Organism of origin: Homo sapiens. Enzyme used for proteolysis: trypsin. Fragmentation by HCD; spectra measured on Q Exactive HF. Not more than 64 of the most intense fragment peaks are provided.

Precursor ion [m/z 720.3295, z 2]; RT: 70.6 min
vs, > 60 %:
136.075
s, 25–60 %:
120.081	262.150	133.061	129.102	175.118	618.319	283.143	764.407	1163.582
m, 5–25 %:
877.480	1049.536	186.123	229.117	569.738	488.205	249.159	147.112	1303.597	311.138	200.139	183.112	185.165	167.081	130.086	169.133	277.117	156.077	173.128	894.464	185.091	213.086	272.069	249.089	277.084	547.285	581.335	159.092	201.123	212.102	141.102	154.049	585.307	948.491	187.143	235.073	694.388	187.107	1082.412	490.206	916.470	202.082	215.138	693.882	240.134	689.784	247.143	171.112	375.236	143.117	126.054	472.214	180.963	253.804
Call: M[+15.9949]ENGDLNQFLSR (secure, 99%)
Modified residues: oxidation on M1; Precursor error: -4.6 ppm; Explained intensity: 24%; Backbone bonds with an ion: 7 of 11; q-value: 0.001; From protein: Discoidin domain-containing receptor 2 (DDR2, Q16832); Protein positions: 657-668; Protein's organism: Homo sapiens; Neutral mass: 1438.644 Da
Labelled peaks:
* 120.081 = imm(F)
* 175.118 = y1
* 213.086 = b2-CH4SO
* 249.089 = a2
* 262.150 = y2
* 277.084 = b2
* 375.236 = y3
* 764.407 = y6
* 877.480 = y7
* 1049.536 = y9
* 1163.582 = y10